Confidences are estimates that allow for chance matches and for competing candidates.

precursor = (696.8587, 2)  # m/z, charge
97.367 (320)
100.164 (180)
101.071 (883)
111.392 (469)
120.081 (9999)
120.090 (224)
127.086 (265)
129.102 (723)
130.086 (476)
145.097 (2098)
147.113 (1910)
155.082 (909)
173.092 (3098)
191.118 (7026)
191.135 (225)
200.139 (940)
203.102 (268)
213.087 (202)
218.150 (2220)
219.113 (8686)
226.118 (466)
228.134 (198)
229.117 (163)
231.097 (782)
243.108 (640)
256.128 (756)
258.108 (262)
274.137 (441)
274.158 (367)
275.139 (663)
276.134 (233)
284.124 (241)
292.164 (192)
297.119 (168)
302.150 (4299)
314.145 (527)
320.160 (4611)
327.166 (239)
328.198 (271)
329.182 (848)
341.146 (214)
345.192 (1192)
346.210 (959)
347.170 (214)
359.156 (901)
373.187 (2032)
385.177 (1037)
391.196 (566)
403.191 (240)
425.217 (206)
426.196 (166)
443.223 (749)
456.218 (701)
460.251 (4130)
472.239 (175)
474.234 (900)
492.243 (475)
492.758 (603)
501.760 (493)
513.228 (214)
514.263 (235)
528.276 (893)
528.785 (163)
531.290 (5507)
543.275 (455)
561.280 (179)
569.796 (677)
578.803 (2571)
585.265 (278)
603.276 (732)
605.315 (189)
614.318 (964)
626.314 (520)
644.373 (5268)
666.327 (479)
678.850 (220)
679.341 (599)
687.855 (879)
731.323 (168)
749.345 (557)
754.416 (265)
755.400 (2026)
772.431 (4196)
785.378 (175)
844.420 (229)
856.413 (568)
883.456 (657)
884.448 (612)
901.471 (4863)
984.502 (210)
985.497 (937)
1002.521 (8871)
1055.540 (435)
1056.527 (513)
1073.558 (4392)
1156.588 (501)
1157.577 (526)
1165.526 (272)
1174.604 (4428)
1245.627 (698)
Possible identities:
  FATATEQLANQAK 0.99
Modifications: none; Chemical formula: C60H97N17O21; Theoretical neutral mass: 1391.7045 Da; Error: -1.2 ppm; Share of listed intensity explained: 88%; Backbone bonds with an ion: 11 of 12; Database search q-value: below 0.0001; Protein: Polyamine ABC trasnporter, periplasmic polyamine-binding protein (Pden_2151, A1B3Z9); Location: 283-295; Species: Paracoccus denitrificans; Observed mass: 1391.703 Da; Order not fixed by the main ion series: F1-A2
Ions assigned: 101.071 [Q immonium]; 120.081 [F immonium]; 129.102 [y1-H2O]; 130.086 [y1-NH3]; 145.097 [AT-CO internal]; 147.113 [y1]; 155.082 [AT-H2O internal]; 173.092 [AT internal]; 191.118 [a2]; 200.139 [y2-H2O]; 203.102 [TE-CO internal]; 213.087 [TE-H2O internal]; 218.150 [y2]; 219.113 [b2]; 231.097 [TE internal]; 243.108 [NQ internal]; 258.108 [EQ internal]; 292.164 [a3]; 302.150 [b3-H2O]; 314.145 [ANQ internal]; 320.160 [b3]; 328.198 [y3-H2O]; 329.182 [y3-NH3]; 341.146 [TEQ-H2O internal]; 346.210 [y3]; 359.156 [TEQ internal]; 373.187 [b4-H2O]; 391.196 [b4]; 443.223 [y4-NH3]; 460.251 [y4]; 472.239 [TEQL internal]; 474.234 [b5-H2O]; 492.243 [b5]; 492.758 [y9-H2O^2+]; 501.760 [y9^2+]; 514.263 [y5-NH3]; 528.276 [y10-H2O^2+]; 531.290 [y5]; 578.803 [y11-H2O^2+]; 603.276 [b6-H2O]; 614.318 [y12-H2O^2+]; 644.373 [y6]; 687.855 [p-H2O^2+]; 749.345 [b7]; 755.400 [y7-NH3]; 772.431 [y7]; 844.420 [b8-H2O]; 883.456 [y8-H2O]; 884.448 [y8-NH3]; 901.471 [y8]; 984.502 [y9-H2O]; 985.497 [y9-NH3]; 1002.521 [y9]; 1055.540 [y10-H2O]; 1056.527 [y10-NH3]; 1073.558 [y10]; 1156.588 [y11-H2O]; 1174.604 [y11]

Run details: The sample was taken from Paracoccus denitrificans SD1. Conditions of this sample: material: cells. Protease: trypsin. Run on Orbitrap Exploris 480, fragmented with HCD.